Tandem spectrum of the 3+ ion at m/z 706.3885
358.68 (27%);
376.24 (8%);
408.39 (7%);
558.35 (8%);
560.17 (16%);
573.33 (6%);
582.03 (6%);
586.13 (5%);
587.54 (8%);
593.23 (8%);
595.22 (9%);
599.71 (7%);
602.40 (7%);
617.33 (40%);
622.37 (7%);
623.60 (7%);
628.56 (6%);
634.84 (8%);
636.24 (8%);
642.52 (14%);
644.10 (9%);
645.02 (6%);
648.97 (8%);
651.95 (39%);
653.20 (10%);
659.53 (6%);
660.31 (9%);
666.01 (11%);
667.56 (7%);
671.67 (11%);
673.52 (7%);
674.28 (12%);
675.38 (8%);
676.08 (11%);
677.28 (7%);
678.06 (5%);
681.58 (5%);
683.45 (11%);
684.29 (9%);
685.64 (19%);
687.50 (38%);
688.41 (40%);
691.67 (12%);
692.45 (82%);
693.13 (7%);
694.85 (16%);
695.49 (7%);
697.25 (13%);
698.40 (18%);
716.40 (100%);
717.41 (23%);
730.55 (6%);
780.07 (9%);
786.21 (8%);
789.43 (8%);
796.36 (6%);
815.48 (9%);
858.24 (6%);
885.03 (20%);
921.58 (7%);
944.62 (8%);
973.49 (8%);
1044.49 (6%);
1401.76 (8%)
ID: K[TMT6plex]AALSASEGEEVPQDK[TMT6plex]
Probability correct: 65%
Alternative assignments: [TMT6plex]-KAALSASEGEEVPQDK[TMT6plex], 5%
The site of the modification is ambiguous.
Assigned peaks (top candidate): 358.68 y4++, 376.24 y1+, 408.39 y5++, 587.54 b10++, 602.40 y3-NH3+, 651.95 b11++, 674.28 y10++, 683.45 b5-NH3+, 692.45 b12-H2O++, 698.40 y4-H2O+, 716.40 y4+, 717.41 y4+ M+1, 815.48 y5+, 944.62 y6+, 1044.49 b9+, 1401.76 b12+

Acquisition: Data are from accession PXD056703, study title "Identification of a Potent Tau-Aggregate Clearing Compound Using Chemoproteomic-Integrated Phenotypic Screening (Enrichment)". Organism(s): Homo sapiens. Sample details: strain: SH-SY5Y; material: cell lysate; extract: streptavidin enrichment of probe-labelled proteins. Cleaved with trypsin. Spectra were recorded on Orbitrap Fusion Lumos using CID fragmentation. Fragments were measured at unit resolution, so match them within 0.5 m/z.